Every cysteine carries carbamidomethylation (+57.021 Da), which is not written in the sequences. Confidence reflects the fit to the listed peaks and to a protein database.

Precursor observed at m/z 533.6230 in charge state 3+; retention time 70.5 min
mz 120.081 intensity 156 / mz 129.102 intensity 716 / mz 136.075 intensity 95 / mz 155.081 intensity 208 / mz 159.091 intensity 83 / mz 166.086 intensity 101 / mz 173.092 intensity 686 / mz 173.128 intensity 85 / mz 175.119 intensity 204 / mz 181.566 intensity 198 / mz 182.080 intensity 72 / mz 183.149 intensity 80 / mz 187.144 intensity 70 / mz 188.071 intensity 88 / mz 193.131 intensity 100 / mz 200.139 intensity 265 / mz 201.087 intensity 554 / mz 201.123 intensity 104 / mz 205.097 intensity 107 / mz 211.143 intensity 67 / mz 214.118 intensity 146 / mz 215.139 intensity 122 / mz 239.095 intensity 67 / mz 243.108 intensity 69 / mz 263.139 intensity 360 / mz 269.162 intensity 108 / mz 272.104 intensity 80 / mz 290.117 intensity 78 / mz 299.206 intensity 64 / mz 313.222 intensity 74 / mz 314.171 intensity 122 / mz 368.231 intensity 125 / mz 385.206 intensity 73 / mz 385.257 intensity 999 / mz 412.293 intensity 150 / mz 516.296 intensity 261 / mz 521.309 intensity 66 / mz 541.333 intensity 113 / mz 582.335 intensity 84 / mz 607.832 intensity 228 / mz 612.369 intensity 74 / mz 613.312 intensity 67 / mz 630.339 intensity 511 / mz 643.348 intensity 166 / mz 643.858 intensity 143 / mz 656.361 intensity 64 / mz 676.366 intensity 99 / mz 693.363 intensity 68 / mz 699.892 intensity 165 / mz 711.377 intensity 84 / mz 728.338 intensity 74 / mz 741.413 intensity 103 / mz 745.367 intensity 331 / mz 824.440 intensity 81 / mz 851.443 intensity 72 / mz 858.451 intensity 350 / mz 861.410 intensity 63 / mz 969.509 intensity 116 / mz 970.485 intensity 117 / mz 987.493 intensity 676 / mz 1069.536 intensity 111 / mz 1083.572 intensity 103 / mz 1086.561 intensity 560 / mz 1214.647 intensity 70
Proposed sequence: AEIAKVELDNMPLR, confident, 99%
Mods: none | Formula: C69H119N19O22S | Calculated mass: 1597.8498 Da | Precursor mass error: -1.6 ppm | Intensity explained: 63% | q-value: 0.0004 | Source protein: Non-POU domain-containing octamer-binding protein (NONO, Q15233) | Neutral mass: 1597.847 Da | Peptide ends: one end was not made by the enzyme | Order not shown by the fragments: A1-E2, P12-L13
Peak identities:
173.092 → a2
175.119 → y1
183.149 → int. PL-CO
193.131 → y3²⁺
200.139 → int. AK
201.087 → b2
211.143 → int. PL
299.206 → int. AKV
313.222 → int. IAK
314.171 → b3
368.231 → y3-NH3
385.206 → b4
385.257 → y3
412.293 → int. IAKV
516.296 → y4
607.832 → y10²⁺
612.369 → b6
613.312 → y5-NH3
630.339 → y5
643.348 → y11²⁺
699.892 → y12²⁺
728.338 → y6-NH3
741.413 → b7
745.367 → y6
858.451 → y7
987.493 → y8
1069.536 → y9-NH3
1083.572 → b10
1086.561 → y9
1214.647 → y10

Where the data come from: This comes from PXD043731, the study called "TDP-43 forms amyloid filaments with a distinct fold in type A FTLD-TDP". Organism of origin: Homo sapiens. Proteolytic enzyme: chymotrypsin. Fragmentation was carried out by HCD, with Orbitrap Eclipse as the instrument.